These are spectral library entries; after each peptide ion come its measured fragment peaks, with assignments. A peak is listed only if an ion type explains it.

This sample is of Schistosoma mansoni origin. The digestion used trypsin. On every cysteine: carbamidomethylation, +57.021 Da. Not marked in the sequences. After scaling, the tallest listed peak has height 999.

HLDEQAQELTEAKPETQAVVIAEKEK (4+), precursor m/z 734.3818
215.139 107 int(LT)
223.156 173 a2
227.103 78 int(PE)
231.098 70 int(TE)
251.150 217 b2
258.109 169 int(EQ)
258.144 151 y2-H2O
276.155 69 y2
302.135 66 int(TEA)
329.184 56 int(EAK)
404.251 186 y3
456.211 54 int(PETQ)
495.220 58 b4
527.246 85 int(PETQA)
533.294 195 y4
604.330 611 y5
623.277 554 b5
677.296 72 b6-NH3
694.316 611 b6
717.414 999 y6
816.483 920 y7
822.372 481 b7
915.547 299 y8
951.416 981 b8
986.583 313 y9
1064.497 250 b9
1165.551 93 b10
1294.590 110 b11
1365.626 303 b12
1441.792 872 y13
Assignment confidence: 99%

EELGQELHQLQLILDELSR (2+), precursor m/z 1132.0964
175.118 142 y1
186.088 66 int(GQ)
199.179 50 int(LI-CO)
227.174 49 int(LI)
241.082 70 b2-H2O
242.150 51 int(QL)
258.107 47 int(QE)
259.090 87 b2
299.171 80 int(LGQ)
354.165 53 b3-H2O
375.236 79 y3
379.209 70 int(LHQ)
428.215 101 int(ELGQ)
504.274 519 y4
619.307 109 y5
732.387 244 y6
845.480 125 y7
958.559 258 y8
1069.572 101 y9-NH3
1086.611 322 y9
1199.681 344 y10
1310.739 227 y11-NH3
1327.749 336 y11
1464.808 999 y12
Assignment confidence: 99%

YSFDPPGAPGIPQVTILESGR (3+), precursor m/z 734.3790
155.080 175 int(PG)
173.129 80 int(VT-CO)
175.119 93 y1
201.124 63 int(VT)
207.113 404 int(SF-CO)
223.108 63 a2
226.119 551 int(PQ)
228.135 46 int(QV)
235.108 165 int(SF)
251.102 97 b2
268.166 84 int(PGI)
319.173 168 y3
323.172 130 int(PPGA)
325.187 115 int(PQV)
350.135 53 int(SFD)
426.235 31 int(PQVT)
448.215 111 y4
477.245 84 int(PPGAPG)
493.276 41 int(PGIPQ)
561.299 262 y5
674.384 244 y6
775.431 648 y7
835.362 639 b8
874.499 648 y8
985.533 63 y9-NH3
989.434 121 b10
1002.552 133 y9
1099.611 999 y10
1102.520 331 b11
1366.764 61 y13
Assignment confidence: 99%

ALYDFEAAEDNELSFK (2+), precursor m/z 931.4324
129.102 188 y1-H2O
130.086 55 y1-NH3
136.076 999 immonium Y
147.113 191 y1
157.134 535 a2
185.129 366 b2
201.087 44 int(EA)
235.108 135 int(SF)
244.092 58 int(NE)
249.124 55 int(FE-CO)
263.103 73 int(DF)
272.124 54 int(EAA)
277.118 159 int(FE)
279.098 228 int(YD)
294.182 82 y2
348.158 107 int(FEA)
359.120 82 int(EDN)
381.214 336 y3
392.183 67 int(LYD)
426.168 110 int(YDF)
463.184 139 int(DFEA)
463.220 82 b4
494.299 217 y4
555.208 47 int(YDFE)
623.342 77 y5
737.379 159 y6
852.409 277 y7
981.450 323 y8
1052.492 791 y9
1123.527 881 y10
1234.554 76 y11-H2O
1252.562 384 y11
1399.638 102 y12
1400.630 111 y12 M+1
1514.669 105 y13
Assignment confidence: 99%